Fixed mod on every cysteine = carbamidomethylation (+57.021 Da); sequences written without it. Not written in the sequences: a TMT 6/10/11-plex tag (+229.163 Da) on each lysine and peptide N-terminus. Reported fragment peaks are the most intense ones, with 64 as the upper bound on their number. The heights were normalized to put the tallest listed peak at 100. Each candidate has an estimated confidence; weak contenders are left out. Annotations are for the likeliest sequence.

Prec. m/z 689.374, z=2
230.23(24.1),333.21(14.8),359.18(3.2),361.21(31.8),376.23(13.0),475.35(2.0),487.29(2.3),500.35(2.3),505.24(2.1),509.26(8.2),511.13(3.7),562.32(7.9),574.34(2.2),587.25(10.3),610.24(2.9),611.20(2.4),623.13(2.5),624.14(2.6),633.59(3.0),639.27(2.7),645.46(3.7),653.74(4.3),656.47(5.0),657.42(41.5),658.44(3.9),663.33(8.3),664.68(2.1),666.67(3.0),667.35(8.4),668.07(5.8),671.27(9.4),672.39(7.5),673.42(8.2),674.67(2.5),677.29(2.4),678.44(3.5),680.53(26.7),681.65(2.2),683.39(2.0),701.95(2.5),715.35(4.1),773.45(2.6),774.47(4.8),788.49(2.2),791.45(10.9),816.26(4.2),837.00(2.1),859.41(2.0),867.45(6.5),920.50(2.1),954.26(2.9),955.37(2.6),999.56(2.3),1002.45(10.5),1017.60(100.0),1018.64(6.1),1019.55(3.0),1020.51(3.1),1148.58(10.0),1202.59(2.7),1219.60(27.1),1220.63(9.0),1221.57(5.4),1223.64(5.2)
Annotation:
376.23: y1
505.24: y2
562.32: y3
663.33: y4
791.45: y5
920.50: y6
1017.60: y7
509.26: y7^2
361.21: b1
587.25: b3
715.35: b4
816.26: b5
1002.45: b7
359.18: y1-17
487.29: y2-18
773.45: y5-18
774.47: y5-17
999.56: y7-18
333.21: a1
680.53: precursor-18^2
1018.64: y7 iso1
Suggested sequence: MPEQTGEK
Probability correct: 99%
Modified residues: only the fixed ones
Elemental formula: C53[13C]8H102N12[15N]2O19S
Theoretical neutral mass: 1376.7375 Da
Explained intensity: 52%
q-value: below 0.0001

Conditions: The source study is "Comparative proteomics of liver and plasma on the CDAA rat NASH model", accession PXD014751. The sample originates from Rattus norvegicus. Experimental condition: strain: Han Wistar (RjHan:WI); time: 12 weeks on diet; diet: CDAA and CSAA animals mixed in one TMT plex. Proteins were digested with trypsin. Instrument: Orbitrap Fusion Lumos, CID. Fragment tolerance: 0.5 m/z.